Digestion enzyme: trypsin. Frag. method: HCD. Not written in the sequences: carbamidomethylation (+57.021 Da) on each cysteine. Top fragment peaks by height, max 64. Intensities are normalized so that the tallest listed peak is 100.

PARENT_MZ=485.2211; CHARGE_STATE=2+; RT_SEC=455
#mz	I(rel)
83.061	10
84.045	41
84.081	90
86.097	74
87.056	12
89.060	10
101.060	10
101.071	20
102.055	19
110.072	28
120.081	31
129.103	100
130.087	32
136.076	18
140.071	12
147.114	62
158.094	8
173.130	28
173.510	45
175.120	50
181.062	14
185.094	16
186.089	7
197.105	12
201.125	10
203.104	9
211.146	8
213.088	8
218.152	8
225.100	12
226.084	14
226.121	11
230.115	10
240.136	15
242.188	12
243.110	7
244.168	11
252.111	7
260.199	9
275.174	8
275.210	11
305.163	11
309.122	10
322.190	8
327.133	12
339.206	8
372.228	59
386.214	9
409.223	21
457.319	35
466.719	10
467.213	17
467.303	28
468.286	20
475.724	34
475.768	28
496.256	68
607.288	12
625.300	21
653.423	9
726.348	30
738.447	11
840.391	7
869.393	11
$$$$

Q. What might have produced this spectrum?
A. ETNESFSR, probable

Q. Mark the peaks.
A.
496.256 → y4
175.120 → y1
84.045 → imm(E-H2O)
120.081 → imm(F)
625.300 → y5
409.223 → y3
102.055 → a1
327.133 → b3-H2O
87.056 → imm(N)
607.288 → y5-H2O
203.104 → a2
158.094 → y1-NH3
213.088 → b2-H2O
840.391 → y7

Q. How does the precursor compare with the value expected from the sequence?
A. Calculated m/z 485.2172 implies an error of +7.9 ppm.

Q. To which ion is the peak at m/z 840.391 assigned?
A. m/z 840.391: y7, the last 7 residues (TNESFSR), charge 1+.

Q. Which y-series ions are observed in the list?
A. y1, y3, y4, y5 and y7.